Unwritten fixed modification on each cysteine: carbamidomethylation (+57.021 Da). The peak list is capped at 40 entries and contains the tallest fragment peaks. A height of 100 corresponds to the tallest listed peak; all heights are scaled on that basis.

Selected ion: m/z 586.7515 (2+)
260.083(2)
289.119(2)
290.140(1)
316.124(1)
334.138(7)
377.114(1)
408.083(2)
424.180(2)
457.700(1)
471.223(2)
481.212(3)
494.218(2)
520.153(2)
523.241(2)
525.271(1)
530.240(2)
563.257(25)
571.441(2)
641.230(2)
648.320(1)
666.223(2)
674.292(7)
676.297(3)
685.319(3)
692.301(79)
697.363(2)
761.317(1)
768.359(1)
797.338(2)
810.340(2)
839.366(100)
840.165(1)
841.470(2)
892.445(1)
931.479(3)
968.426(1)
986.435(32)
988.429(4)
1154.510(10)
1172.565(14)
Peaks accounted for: 316.124 [b3-H2O], 334.138 [b3], 563.257 [y4], 674.292 [y5-H2O], 692.301 [y5], 839.366 [y6], 968.426 [y7-H2O], 986.435 [y7]
Likeliest peptide: DAFFECLDR [almost certain]
Modifications: only the fixed ones
Molecular formula: C51H73N13O17S
Error: -7.1 ppm
Explained intensity: 76%
Backbone bonds with an ion: 4 of 8
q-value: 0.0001
From protein: Uncharacterized protein (PDIGIT_LOCUS11983, A0A9W4UPP1)
Protein's organism: Periconia digitata
Neutral mass: 1171.488 Da

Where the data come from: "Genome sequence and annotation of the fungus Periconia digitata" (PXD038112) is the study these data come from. Sample organism: Periconia digitata. The sample: strain: Y3 (CNCM I-4278); material: mycelium. The proteins underwent trypsin digestion. Instrument: timsTOF Pro.